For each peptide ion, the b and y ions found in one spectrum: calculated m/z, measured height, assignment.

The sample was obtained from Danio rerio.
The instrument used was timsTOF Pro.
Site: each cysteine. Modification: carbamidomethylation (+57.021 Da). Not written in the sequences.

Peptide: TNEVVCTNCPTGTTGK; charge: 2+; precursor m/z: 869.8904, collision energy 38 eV
216.098=12 (b2)
305.182=18 (y3)
345.140=100 (b3)
406.230=19 (y4)
444.209=85 (b4)
463.251=42 (y5)
543.277=24 (b5)
564.299=42 (y6)
661.352=41 (y7)
703.308=6 (b6)
804.356=8 (b7)
821.382=15 (y8)
918.399=7 (b8)
935.425=7 (y9)
1036.473=14 (y10)
1078.429=13 (b9)
1196.503=18 (y11)
1276.530=4 (b11)
1295.572=10 (y12)
1394.640=3 (y13)

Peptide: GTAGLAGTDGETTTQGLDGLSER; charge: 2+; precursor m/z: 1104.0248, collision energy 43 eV
287.135=85 (b4)
304.162=43 (y2)
391.194=73 (y3)
400.219=100 (b5)
471.256=84 (b6)
504.278=16 (y4)
528.278=18 (b7)
561.299=90 (y5)
629.325=73 (b8)
676.326=100 (y6)
744.352=28 (b9)
789.410=13 (y7)
846.432=57 (y8)
930.416=13 (b11)
974.490=100 (y9)
1031.464=19 (b12)
1075.538=52 (y10)
1132.512=15 (b13)
1176.585=55 (y11)
1233.559=48 (b14)
1277.633=28 (y12)
1361.618=15 (b15)
1463.697=66 (y14)
1578.724=52 (y15)
1679.772=39 (y16)

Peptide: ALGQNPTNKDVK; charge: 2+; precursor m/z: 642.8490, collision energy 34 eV
242.150=27 (b3)
246.181=100 (y2)
361.208=16 (y3)
370.208=65 (b4)
484.251=60 (b5)
489.303=40 (y4)
581.304=40 (b6)
603.346=29 (y5)
682.352=25 (b7)
704.394=35 (y6)
801.446=18 (y7)
915.489=43 (y8)
924.490=19 (b9)
1039.517=9 (b10)
1043.548=26 (y9)
1100.569=30 (y10)
1138.585=22 (b11)
1213.654=8 (y11)

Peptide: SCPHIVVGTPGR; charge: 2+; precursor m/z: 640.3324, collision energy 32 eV
248.070=14 (b2)
329.193=27 (y3)
430.241=6 (y4)
482.182=45 (b4)
487.262=60 (y5)
586.331=50 (y6)
595.266=66 (b5)
685.399=100 (y7)
694.334=19 (b6)
793.403=10 (b7)
798.483=29 (y8)
850.424=12 (b8)
935.542=8 (y9)
951.472=15 (b9)
1032.595=17 (y10)

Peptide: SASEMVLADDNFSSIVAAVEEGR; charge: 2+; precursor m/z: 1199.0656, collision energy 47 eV
361.183=31 (y3)
375.151=22 (b4)
490.226=92 (y4)
506.192=100 (b5)
589.294=92 (y5)
605.260=18 (b6)
660.331=41 (y6)
718.344=28 (b7)
731.368=42 (y7)
789.381=38 (b8)
830.437=48 (y8)
904.408=9 (b9)
943.521=70 (y9)
1030.553=19 (y10)
1117.585=32 (y11)
1264.653=9 (y12)
1280.546=29 (b12)
1454.610=18 (b14)
1679.787=41 (y16)